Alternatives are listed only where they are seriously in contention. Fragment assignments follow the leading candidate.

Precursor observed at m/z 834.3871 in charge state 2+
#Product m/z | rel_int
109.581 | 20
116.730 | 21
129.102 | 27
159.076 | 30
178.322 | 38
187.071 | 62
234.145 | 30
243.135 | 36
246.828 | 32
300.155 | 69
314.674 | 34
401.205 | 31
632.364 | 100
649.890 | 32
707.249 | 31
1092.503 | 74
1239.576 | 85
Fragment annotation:
ion	m/z
y2 +SK	234.15
y6	632.36
y10	1092.50
y11 +F	1239.58
b2 +DA	187.07
b3 +L	300.16
y1-H2O	129.10
a2	159.08
int LE	243.14
Possible peptides:
#1 DALEFSEDEPTSISK	0.90
Theoretical neutral mass: 1666.7574 Da
Mass error: +1.4 ppm
Matched intensity: 68%
Cleavages seen: 6 of 14
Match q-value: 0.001
Stretches of unproven order: D1-A2, S6-E9, P10-I13, S14-K15

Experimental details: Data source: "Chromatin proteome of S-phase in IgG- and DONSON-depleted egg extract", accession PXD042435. Organism: Xenopus laevis. Sample conditions: material: egg extract replicating chromatin; fraction: band 06. Digestion was done with trypsin. MS/MS acquired on Orbitrap Fusion Lumos.